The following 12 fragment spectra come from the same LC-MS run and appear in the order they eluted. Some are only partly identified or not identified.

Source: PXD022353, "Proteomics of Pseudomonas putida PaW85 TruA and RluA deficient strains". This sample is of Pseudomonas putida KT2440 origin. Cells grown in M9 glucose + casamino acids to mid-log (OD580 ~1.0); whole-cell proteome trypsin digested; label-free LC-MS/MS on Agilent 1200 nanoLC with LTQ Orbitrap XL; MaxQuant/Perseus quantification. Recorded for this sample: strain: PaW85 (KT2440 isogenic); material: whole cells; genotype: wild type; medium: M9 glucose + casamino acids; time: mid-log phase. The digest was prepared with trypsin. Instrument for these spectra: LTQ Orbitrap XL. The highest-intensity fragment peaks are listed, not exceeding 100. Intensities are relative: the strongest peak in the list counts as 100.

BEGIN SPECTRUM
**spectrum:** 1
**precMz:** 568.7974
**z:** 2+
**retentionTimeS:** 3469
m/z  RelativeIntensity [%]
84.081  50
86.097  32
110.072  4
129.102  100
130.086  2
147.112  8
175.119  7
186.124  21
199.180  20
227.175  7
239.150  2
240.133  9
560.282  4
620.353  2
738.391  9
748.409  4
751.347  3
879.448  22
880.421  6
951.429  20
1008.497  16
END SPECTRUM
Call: KEMQQAVFR
Posterior probability: 99%
Marked peaks: imm(K-NH3) = 84.081; y1 = 175.119; b2-H2O = 240.133; parent-NH3 2+ = 560.282; y5 = 620.353; y6 = 748.409; y7 = 879.448; y8 = 1008.497

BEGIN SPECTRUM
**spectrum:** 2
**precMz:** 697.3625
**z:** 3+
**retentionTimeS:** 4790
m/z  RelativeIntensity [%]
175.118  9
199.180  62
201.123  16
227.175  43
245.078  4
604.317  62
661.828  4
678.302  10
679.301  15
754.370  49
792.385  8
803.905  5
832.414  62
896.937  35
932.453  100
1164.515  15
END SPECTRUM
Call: LLAEGVNADGIHGDRPQATR
Posterior probability: 90%
Marked peaks: y1 = 175.118; a2 = 199.180; b2 = 227.175; y11 2+ = 604.317; y12 2+ = 661.828; y14 2+ = 754.370; y15 2+ = 803.905; y16 2+ = 832.414; y17 2+ = 896.937; y18 2+ = 932.453

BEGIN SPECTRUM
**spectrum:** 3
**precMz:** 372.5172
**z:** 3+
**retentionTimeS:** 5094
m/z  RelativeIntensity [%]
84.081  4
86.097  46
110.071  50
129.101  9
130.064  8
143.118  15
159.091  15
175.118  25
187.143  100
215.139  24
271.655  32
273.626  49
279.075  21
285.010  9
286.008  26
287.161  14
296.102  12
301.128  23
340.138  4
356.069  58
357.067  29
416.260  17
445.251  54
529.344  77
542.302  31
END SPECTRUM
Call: HYSWPGNVR
Posterior probability: 99%
Marked peaks: imm(H) = 110.071; imm(W) = 159.091; y1 = 175.118; y5 2+ = 271.655; b2 = 301.128; y4 = 445.251; y5 = 542.302

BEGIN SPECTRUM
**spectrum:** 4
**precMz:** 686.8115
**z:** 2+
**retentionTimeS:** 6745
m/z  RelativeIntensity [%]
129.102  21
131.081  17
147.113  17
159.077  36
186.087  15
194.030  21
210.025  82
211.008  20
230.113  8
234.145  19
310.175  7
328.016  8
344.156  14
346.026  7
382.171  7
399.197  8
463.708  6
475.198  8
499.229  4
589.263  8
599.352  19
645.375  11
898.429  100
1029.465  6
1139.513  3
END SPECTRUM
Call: SAANMPAGFTDYK
Posterior probability: 99%
Marked peaks: y1-H2O = 129.102; a2 = 131.081; y1 = 147.113; b2 = 159.077; int(AN) = 186.087; b3 = 230.113; y2 = 310.175; b4 = 344.156; b5 = 475.198; int(PAGFTD) = 589.263; y8 = 898.429; y9 = 1029.465

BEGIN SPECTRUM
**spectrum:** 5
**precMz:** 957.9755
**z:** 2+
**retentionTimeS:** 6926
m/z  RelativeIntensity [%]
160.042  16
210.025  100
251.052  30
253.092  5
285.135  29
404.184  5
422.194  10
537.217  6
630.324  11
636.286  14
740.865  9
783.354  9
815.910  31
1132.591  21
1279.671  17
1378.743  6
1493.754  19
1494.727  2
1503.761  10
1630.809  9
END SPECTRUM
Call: FHHDVFPDQQELFKK
Posterior probability: 90%
Marked peaks: int(HD) = 253.092; b2 = 285.135; b3-H2O = 404.184; b3 = 422.194; b4 = 537.217; b5 = 636.286; b6 = 783.354; y13 2+ = 815.910; y9 = 1132.591; y10 = 1279.671; y11 = 1378.743; y12 = 1493.754; y13 = 1630.809

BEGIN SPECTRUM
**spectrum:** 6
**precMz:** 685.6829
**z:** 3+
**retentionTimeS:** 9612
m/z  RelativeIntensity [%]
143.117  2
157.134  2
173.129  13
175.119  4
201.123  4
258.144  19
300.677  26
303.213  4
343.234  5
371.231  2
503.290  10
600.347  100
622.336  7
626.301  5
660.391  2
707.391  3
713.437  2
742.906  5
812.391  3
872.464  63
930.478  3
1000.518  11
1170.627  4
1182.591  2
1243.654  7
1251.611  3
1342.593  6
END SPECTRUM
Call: LPSVDHYLAEGC(+57.02)IPGGTLR
Posterior probability: 90%
Marked peaks: y1 = 175.119; y6 2+ = 300.677; y5 = 503.290; y6 = 600.347; y12 2+ = 622.336; y7 = 713.437; b7 = 812.391; y9 = 930.478; b11 = 1182.591; y12 = 1243.654; b12 = 1342.593

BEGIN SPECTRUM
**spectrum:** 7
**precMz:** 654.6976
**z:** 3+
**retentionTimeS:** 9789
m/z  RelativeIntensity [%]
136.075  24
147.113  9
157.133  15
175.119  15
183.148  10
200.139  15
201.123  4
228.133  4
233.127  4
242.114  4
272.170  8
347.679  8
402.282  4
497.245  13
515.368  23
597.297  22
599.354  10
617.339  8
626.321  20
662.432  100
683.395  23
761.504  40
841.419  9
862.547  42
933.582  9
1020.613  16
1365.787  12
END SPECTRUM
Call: LPNNSAPFTSATVFIVRK
Posterior probability: 99%
Marked peaks: y1 = 147.113; a2 = 183.148; int(TV) = 201.123; y3 = 402.282; y4 = 515.368; b6 = 597.297; y5 = 662.432; y12 2+ = 683.395; y6 = 761.504; b8 = 841.419; y7 = 862.547; y8 = 933.582; y9 = 1020.613; y12 = 1365.787

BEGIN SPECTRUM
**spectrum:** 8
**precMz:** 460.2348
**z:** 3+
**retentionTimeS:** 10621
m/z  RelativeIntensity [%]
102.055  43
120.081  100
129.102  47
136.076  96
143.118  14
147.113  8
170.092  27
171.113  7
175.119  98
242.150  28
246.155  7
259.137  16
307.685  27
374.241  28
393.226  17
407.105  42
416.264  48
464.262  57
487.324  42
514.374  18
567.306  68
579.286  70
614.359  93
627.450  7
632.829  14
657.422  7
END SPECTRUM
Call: NMVRDALDAFAR
Posterior probability: 99%
Marked peaks: imm(F) = 120.081; y1 = 175.119; y2 = 246.155; y3 = 393.226; y4 = 464.262; y10 2+ = 567.306; y5 = 579.286; y11 2+ = 632.829

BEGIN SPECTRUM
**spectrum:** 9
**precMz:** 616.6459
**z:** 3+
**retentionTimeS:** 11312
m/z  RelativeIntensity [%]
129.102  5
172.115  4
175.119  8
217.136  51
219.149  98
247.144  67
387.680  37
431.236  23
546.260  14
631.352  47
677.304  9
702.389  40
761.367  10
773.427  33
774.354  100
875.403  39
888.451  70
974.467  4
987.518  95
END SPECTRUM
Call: MIAGSMVALVTPMDAQGR
Posterior probability: 90%
Marked peaks: y1 = 175.119; a2 = 217.136; y7 2+ = 387.680; y4 = 431.236; y5 = 546.260; y6 = 677.304; b8 = 761.367; y7 = 774.354; y8 = 875.403; y9 = 974.467

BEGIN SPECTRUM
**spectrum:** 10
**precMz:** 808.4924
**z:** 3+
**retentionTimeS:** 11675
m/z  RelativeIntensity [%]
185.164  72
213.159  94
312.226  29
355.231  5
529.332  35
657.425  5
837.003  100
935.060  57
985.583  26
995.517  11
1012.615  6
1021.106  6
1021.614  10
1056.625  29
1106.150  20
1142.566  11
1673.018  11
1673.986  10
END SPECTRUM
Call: LVVAATPVPHAEILELIKPTLAK
Posterior probability: 90%
Marked peaks: a2 = 185.164; b2 = 213.159; b3 = 312.226; y5 = 529.332; y6 = 657.425; y15 2+ = 837.003; y17 2+ = 935.060; b10 = 985.583; y19 2+ = 1021.106; y19 2+ M+1 = 1021.614; b11 = 1056.625; y21 2+ = 1106.150; y15 = 1673.018

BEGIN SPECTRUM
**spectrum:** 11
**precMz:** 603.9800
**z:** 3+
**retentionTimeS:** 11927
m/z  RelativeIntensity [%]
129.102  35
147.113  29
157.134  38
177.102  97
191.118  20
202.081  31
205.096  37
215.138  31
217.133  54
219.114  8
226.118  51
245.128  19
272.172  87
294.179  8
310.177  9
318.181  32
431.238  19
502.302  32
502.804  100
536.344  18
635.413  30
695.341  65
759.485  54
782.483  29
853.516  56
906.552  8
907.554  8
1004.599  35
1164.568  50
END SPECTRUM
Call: IAQDEEDGVAFVILYK
Posterior probability: 90%
Marked peaks: y1-H2O = 129.102; y1 = 147.113; a2 = 157.134; y2 = 310.177; y4 = 536.344; y5 = 635.413; y6 = 782.483; y7 = 853.516

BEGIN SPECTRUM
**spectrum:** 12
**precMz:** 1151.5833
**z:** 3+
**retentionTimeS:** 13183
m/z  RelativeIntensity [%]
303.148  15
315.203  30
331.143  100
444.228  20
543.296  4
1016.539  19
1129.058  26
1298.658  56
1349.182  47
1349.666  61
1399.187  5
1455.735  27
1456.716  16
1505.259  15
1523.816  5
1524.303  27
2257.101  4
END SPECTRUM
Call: C(+57.02)GIIVNVTPLEPEWEGHVTLEFSNTTTLPAK
Posterior probability: 60%
Marked peaks: a3 = 303.148; y3 = 315.203; b3 = 331.143; b4 = 444.228; b5 = 543.296; y20 2+ = 1129.058; y23 2+ = 1298.658; y24 2+ = 1349.182; y26 2+ = 1455.735; y27 2+ = 1505.259; y20 = 2257.101